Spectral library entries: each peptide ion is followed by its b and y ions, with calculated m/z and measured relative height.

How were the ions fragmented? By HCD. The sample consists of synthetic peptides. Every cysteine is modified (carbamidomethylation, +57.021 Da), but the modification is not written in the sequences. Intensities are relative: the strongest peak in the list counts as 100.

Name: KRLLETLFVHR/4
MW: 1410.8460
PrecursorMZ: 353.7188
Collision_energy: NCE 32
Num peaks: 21
156.593 14 y(2)(2+)
175.119 67 y(1)
206.127 6 y(3)(2+)
279.661 12 y(4)(2+)
285.203 4 b(2)
312.178 100 y(2)
320.711 3 b(5)(2+)
336.203 5 y(5)(2+)
371.235 7 b(6)(2+)
386.727 2 y(6)(2+)
398.287 3 b(3)
411.246 81 y(3)
413.252 2 b(10)(3+)
427.777 4 b(7)(2+)
511.371 4 b(4)
558.315 85 y(4)
640.414 10 b(5)
671.399 16 y(5)
741.462 10 b(6)
772.446 4 y(6)
854.546 8 b(7)

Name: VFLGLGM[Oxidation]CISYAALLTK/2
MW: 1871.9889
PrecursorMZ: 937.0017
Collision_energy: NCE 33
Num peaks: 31
147.113 18 y(1)
247.144 100 b(2)
248.160 39 y(2)
360.228 11 b(3)
361.245 39 y(3)
417.250 32 b(4)
474.329 23 y(4)
530.334 6 b(5)
545.366 25 y(5)
570.310 2 y(10)(2+)
587.355 4 b(6)
616.403 23 y(6)
643.828 5 y(11)(2+)
672.339 4 y(12)(2+)
728.881 4 y(13)(2+)
734.391 3 b(7)
757.391 5 y(14)(2+)
779.466 18 y(7)
813.933 18 y(15)(2+)
866.498 61 y(8)
887.468 2 y(16)(2+)
894.421 3 b(8)
979.582 22 y(9)
1007.505 2 b(9)
1094.537 2 b(10)
1139.613 28 y(10)
1286.648 10 y(11)
1343.670 36 y(12)
1456.754 5 y(13)
1513.775 12 y(14)
1626.859 3 y(15)

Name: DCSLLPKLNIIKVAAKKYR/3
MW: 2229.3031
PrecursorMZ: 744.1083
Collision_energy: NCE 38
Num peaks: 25
175.119 100 y(1)
276.065 20 b(2)
338.182 5 y(2)
363.097 23 b(3)
418.261 3 y(7)(2+)
466.277 7 y(3)
476.181 8 b(4)
482.309 4 y(8)(2+)
538.851 2 y(9)(2+)
589.265 2 b(5)
594.372 6 y(4)
652.414 4 y(11)(2+)
665.409 16 y(5)
708.956 7 y(12)(2+)
736.446 30 y(6)
773.004 4 y(13)(2+)
821.530 28 y(14)(2+)
835.515 34 y(7)
878.072 7 y(15)(2+)
963.610 31 y(8)
1041.540 4 b(9)
1076.694 22 y(9)
1189.778 5 y(10)
1303.821 7 y(11)
1416.905 2 y(12)